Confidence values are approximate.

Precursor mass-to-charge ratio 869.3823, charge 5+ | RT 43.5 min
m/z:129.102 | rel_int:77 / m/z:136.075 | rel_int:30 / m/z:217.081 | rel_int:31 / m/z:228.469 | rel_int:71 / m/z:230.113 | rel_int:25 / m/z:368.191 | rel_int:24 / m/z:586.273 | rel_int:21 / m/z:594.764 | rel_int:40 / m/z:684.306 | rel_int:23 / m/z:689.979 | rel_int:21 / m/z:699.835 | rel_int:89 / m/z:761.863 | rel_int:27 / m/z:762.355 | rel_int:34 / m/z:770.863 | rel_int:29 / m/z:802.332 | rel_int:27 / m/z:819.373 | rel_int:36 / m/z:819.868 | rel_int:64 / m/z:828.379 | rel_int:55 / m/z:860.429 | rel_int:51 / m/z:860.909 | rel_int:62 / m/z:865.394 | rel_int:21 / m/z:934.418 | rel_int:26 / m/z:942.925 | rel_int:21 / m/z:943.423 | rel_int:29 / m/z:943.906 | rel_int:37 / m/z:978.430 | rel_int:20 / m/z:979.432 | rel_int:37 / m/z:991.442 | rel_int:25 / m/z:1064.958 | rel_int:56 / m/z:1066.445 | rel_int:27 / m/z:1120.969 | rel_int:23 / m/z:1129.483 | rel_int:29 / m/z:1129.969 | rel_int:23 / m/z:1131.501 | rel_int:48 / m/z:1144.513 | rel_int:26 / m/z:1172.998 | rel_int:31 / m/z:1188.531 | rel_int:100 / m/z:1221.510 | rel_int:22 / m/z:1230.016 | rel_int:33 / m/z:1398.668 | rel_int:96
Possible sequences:
1. QEKPVNGEDKGDSGVDTQNSEGNADEEDPLGPNCYYDKTK (fairly confident, 90%)
Modified residues: none
Chemical formula: C178H272N50O75S
Calculated mass: 4341.8728 Da
Precursor mass error: +0.5 ppm
Explained intensity: 79%
Protein: Protein LSM14 homolog A (LSM14A, Q8ND56)
Precursor neutral mass: 4341.875 Da
Fragment ions:
- y1-H2O, 129.102
- imm Y, 136.075
- int DT, 217.081
- a2, 230.113
- b3-H2O, 368.191
- b17+++, 586.273
- y10++, 594.764
- b13-NH3++, 684.306
- y12++, 699.835
- b15-H2O++, 761.863
- b15-NH3++, 762.355
- b15++, 770.863
- b16-H2O++, 819.373
- b16-NH3++, 819.868
- b16++, 828.379
- b8-NH3, 865.394
- b18-NH3++, 934.418
- b18++, 942.925
- b18++ 13C, 943.423
- y16++, 943.906
- y17++, 979.432
- b19-NH3++, 991.442
- y19++, 1064.958
- y20-NH3++, 1120.969
- y20++, 1129.483
- y9, 1131.501
- y21++, 1172.998
- y10, 1188.531
- y22-NH3++, 1221.510
- y22++, 1230.016
- y12, 1398.668

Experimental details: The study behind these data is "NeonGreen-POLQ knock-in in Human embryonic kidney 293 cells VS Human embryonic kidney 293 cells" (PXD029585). The sample under study is from Homo sapiens. Conditions of this sample: strain: HEK-293T; material: nuclear extract; extract: mNeonGreen-Trap immunoprecipitation. Protease used: trypsin. Recorded with HCD fragmentation (instrument: Orbitrap Exploris 480).